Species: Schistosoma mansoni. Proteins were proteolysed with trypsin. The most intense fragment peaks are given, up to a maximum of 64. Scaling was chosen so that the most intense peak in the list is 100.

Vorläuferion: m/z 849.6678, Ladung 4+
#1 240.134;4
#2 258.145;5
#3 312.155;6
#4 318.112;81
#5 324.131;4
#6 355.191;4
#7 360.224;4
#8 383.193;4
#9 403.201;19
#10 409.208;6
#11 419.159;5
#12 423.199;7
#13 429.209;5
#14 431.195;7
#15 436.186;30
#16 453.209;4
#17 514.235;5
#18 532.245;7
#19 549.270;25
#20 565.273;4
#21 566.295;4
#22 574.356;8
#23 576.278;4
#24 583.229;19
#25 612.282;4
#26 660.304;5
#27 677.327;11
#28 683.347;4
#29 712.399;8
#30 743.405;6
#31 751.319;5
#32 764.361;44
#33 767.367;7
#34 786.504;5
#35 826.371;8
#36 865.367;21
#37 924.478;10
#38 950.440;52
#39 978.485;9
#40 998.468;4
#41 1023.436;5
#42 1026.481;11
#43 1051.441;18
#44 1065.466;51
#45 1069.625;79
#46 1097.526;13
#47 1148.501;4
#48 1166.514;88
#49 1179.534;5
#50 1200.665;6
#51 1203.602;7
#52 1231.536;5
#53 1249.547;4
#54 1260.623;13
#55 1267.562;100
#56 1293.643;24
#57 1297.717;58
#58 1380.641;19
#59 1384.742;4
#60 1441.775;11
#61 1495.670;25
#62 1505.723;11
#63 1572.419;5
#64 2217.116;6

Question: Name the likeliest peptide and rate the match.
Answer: {"HGEVC[Carbamidomethyl]PANWKPNSATIKPDPVASLSYFSSVH": "almost certain, 99%"}

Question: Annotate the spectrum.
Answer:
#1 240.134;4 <n/a>
#2 258.145;5 <n/a>
#3 312.155;6 <n/a>
#4 318.112;81 <n/a>
#5 324.131;4 <b3+>
#6 355.191;4 <n/a>
#7 360.224;4 <n/a>
#8 383.193;4 <n/a>
#9 403.201;19 <n/a>
#10 409.208;6 <n/a>
#11 419.159;5 <n/a>
#12 423.199;7 <b4+>
#13 429.209;5 <y4+>
#14 431.195;7 <n/a>
#15 436.186;30 <n/a>
#16 453.209;4 <n/a>
#17 514.235;5 <n/a>
#18 532.245;7 <n/a>
#19 549.270;25 <y10++>
#20 565.273;4 <n/a>
#21 566.295;4 <n/a>
#22 574.356;8 <n/a>
#23 576.278;4 <y5+>
#24 583.229;19 <b5+>
#25 612.282;4 <n/a>
#26 660.304;5 <n/a>
#27 677.327;11 <n/a>
#28 683.347;4 <n/a>
#29 712.399;8 <n/a>
#30 743.405;6 <n/a>
#31 751.319;5 <b7+>
#32 764.361;44 <n/a>
#33 767.367;7 <n/a>
#34 786.504;5 <n/a>
#35 826.371;8 <y7+>
#36 865.367;21 <b8+>
#37 924.478;10 <y17++>
#38 950.440;52 <n/a>
#39 978.485;9 <n/a>
#40 998.468;4 <n/a>
#41 1023.436;5 <n/a>
#42 1026.481;11 <y9+>
#43 1051.441;18 <b9+>
#44 1065.466;51 <n/a>
#45 1069.625;79 <n/a>
#46 1097.526;13 <y10+>
#47 1148.501;4 <n/a>
#48 1166.514;88 <n/a>
#49 1179.534;5 <b10+>
#50 1200.665;6 <n/a>
#51 1203.602;7 <n/a>
#52 1231.536;5 <n/a>
#53 1249.547;4 <n/a>
#54 1260.623;13 <n/a>
#55 1267.562;100 <n/a>
#56 1293.643;24 <y12+>
#57 1297.717;58 <n/a>
#58 1380.641;19 <n/a>
#59 1384.742;4 <n/a>
#60 1441.775;11 <n/a>
#61 1495.670;25 <n/a>
#62 1505.723;11 <y14+>
#63 1572.419;5 <n/a>
#64 2217.116;6 <y21+>
Likely also present: GSIGSPMPGELVTINVK/2 at m/z 849.96, with b3+ 258.145, y3+ 360.224, y5+ 574.356, y7+ 786.504, y10+ 1069.625, y11+ 1200.665, y12+ 1297.717, y13+ 1384.742, y14+ 1441.775